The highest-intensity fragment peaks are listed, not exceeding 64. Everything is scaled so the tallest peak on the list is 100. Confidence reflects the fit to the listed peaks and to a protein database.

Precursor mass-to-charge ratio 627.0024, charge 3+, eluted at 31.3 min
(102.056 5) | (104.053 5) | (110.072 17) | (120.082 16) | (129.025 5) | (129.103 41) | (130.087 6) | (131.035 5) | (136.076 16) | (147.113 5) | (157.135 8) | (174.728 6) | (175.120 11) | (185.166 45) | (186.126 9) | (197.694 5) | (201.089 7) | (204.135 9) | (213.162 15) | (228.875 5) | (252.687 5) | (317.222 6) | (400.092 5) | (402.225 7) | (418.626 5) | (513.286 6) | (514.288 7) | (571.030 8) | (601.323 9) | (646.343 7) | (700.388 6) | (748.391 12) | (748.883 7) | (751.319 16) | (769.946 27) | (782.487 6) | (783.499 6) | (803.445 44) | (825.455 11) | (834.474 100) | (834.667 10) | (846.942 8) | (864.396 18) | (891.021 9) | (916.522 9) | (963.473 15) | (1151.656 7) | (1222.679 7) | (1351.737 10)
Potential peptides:
#1 DAHQAGGNLVIPAFAIER (prob. 0.90)
PTMs: none
Chemical formula: C83H131N25O25
Monoisotopic mass: 1877.9748 Da
Error: +5.6 ppm
Bond coverage: 5 of 17
Organism: Acididesulfobacillus acetoxydans
Neutral mass: 1877.985 Da
Stretches of unproven order: D1-N8, P12-E17
Peak annotations:
* 102.056 = imm(E)
* 110.072 = imm(H)
* 120.082 = imm(F)
* 175.120 = y1
* 402.225 = y7++
* 751.319 = b8
* 803.445 = y7
* 864.396 = b9
* 916.522 = y8
* 963.473 = b10

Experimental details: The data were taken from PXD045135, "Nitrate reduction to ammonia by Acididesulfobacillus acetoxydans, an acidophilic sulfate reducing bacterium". Sample species: Acididesulfobacillus acetoxydans. The sample: strain: DSM 29876; material: cells; medium: anoxic basal medium with glycerol and yeast extract; time: mid-exponential phase; treatment: nitrate as electron acceptor (20 mM nitrate). Digested with trypsin. Note that the data were acquired on Orbitrap Exploris 480 with HCD fragmentation.